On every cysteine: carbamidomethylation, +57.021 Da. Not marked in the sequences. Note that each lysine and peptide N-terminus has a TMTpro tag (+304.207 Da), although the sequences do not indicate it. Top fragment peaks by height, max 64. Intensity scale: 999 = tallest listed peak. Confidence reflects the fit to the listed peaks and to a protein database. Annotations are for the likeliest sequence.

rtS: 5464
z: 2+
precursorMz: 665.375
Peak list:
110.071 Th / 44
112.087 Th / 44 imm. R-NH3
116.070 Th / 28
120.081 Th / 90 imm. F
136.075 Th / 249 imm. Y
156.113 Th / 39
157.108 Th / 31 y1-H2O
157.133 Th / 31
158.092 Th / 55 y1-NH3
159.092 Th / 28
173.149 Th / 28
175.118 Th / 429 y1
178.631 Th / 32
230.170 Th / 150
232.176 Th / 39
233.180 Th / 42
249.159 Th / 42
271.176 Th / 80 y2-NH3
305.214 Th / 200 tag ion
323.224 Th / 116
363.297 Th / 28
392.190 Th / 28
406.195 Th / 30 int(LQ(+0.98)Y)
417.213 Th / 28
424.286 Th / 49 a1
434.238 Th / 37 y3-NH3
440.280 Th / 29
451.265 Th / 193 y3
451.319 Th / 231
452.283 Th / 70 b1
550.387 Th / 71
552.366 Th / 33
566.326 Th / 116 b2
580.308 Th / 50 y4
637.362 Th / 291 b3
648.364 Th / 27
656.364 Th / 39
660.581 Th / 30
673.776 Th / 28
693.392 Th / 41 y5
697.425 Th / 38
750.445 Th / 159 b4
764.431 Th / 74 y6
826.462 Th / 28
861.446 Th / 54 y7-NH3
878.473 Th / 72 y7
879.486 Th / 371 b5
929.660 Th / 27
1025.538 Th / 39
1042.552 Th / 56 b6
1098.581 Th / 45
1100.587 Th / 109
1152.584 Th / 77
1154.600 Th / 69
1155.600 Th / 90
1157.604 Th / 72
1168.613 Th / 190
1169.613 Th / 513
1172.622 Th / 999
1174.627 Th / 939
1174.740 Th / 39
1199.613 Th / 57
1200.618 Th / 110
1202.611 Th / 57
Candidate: FNALQ(+0.98)YLR
Assignment confidence: high, 99%
Molecular formula: C56[13C]7H97N13[15N]2O16 | Theoretical neutral mass: 1328.7413 Da | Bonds covered: 7 of 7 | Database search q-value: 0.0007 | Organism: Homo sapiens

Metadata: This one is from Homo sapiens. The proteins were cleaved with trypsin. The instrument in this experiment was Orbitrap Exploris 480; ions were fragmented by HCD.